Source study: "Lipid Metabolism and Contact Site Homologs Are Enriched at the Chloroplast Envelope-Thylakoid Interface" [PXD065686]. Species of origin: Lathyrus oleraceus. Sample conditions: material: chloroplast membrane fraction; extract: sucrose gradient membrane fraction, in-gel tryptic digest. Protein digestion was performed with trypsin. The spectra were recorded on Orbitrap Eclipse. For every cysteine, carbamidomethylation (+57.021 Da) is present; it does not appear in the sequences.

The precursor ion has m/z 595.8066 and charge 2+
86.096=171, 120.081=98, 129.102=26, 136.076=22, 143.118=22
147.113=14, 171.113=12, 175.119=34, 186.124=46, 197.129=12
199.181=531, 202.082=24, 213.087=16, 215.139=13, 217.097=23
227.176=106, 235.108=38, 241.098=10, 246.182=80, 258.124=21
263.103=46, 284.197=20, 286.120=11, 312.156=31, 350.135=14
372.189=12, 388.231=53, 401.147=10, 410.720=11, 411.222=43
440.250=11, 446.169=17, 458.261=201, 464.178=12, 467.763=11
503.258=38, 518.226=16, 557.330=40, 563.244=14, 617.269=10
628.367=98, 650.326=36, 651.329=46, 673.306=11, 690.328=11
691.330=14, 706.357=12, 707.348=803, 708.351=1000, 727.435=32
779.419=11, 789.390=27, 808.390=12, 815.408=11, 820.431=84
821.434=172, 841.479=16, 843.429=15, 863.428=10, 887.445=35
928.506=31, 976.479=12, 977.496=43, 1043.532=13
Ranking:
  FDSNVAVPDVK: secure
Mods: none
Formula: C53H83N13O18
Theoretical neutral mass: 1189.5979 Da
Mass error: +0.6 ppm
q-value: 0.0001
Fragment matches: 147.11 y1 +K | 246.18 y2 +V | 458.26 y4 +PD | 557.33 y5 +V | 628.37 y6 +A | 727.44 y7 +V | 841.48 y8 +N | 928.51 y9 +S | 1043.53 y10 +D | 263.10 b2 +FD | 350.14 b3 +S | 464.18 b4 +N | 563.24 b5 +V | 129.10 y1-H2O | 440.25 y4-H2O | 446.17 b4-H2O | 235.11 a2 | 120.08 imm F